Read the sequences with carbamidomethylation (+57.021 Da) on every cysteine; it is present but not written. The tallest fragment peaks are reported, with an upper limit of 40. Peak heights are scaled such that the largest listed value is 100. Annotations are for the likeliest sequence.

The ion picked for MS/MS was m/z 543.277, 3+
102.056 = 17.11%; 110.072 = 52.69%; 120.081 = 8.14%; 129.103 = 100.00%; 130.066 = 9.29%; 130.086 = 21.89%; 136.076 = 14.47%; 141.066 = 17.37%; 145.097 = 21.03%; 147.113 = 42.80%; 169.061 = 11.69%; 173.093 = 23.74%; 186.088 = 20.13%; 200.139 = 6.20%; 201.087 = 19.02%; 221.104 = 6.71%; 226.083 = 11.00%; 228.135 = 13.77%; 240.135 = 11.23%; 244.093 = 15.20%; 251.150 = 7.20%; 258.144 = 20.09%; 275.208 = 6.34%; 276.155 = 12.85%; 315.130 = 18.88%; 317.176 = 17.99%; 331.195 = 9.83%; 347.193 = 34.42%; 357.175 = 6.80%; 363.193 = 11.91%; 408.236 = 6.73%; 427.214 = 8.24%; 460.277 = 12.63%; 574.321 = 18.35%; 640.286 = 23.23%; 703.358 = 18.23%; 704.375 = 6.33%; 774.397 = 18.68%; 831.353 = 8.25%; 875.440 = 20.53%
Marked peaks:
mz,ion
147.113,y1
276.155,y2
347.193,y3
460.277,y4
574.321,y5
703.358,y6
774.397,y7
875.440,y8
186.088,b2
640.286,b6
129.103,y1-18
130.086,y1-17
258.144,y2-18
130.066,y2-17^2
169.061,b2-17
145.097,TA-28 internal
173.093,TA internal
200.139,NI-28 internal
201.087,AE internal
226.083,EN-18 internal
228.135,NI internal
244.093,EN internal
251.150,IH internal
315.130,AEN internal
357.175,ENI internal
102.056,imm. E
110.072,imm. H
ID: ANIHM[Oxidation]GITAENIAEK
ID confidence: 0.99
Mods: oxidation on M5
Monoisotopic mass: 1626.8036 Da
Explained intensity: 82%
Cleavages seen: 10 of 14
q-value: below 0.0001
Protein: Acetyl-CoA C-acetyltransferase (atoB, A0A0B7GYD1)
Location: 156-170
Precursor neutral mass: 1626.809 Da

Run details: The protein sample was treated with trypsin for digestion. The experiment used Q Exactive as its mass spectrometer.